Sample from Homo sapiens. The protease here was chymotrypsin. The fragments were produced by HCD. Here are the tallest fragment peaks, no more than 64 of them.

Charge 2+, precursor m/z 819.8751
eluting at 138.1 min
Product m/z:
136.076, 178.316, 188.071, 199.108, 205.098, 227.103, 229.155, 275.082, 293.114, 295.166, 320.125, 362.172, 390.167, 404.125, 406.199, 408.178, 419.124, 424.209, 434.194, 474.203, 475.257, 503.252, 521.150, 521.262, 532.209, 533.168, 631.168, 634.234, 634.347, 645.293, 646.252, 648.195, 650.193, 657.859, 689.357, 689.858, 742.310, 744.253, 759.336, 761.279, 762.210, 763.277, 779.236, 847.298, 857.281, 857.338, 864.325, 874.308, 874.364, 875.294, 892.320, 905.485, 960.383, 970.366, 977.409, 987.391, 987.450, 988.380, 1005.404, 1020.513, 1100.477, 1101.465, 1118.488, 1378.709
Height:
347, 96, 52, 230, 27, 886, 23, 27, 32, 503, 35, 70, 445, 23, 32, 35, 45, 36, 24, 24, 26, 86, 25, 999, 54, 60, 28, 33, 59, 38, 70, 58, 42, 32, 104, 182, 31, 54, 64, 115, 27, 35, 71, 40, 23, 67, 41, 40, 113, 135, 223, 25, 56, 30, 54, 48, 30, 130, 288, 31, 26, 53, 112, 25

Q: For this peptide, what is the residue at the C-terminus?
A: L/I, that is, leucine or isoleucine.

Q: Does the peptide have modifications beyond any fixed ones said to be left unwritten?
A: Yes. To report: carbamidomethylation on C5.

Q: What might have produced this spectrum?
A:
1) IMDNC[+57.0215]EELIPEYL | high

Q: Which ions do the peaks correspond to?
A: y2 295.17; y3 424.21; y4 521.26; y5 634.35; b4 474.20; b5 634.23; b6 763.28; b7 892.32; b8 1005.40; b9 1118.49; y3-H2O 406.20; y4-H2O 503.25; b7-H2O 874.31; b7-NH3 875.29; b8-H2O 987.39; b8-NH3 988.38; b9-H2O 1100.48; b9-NH3 1101.47; a7 864.33; a8 977.41; internal PE-CO 199.11; internal PE 227.10; internal NC[+57.0215] 275.08; internal EY 293.11; internal PEY 390.17; internal NC[+57.0215]E 404.13; internal C[+57.0215]EE 419.12; internal MDNC[+57.0215] 521.15; internal C[+57.0215]EEL 532.21; internal NC[+57.0215]EE 533.17; imm. Y 136.08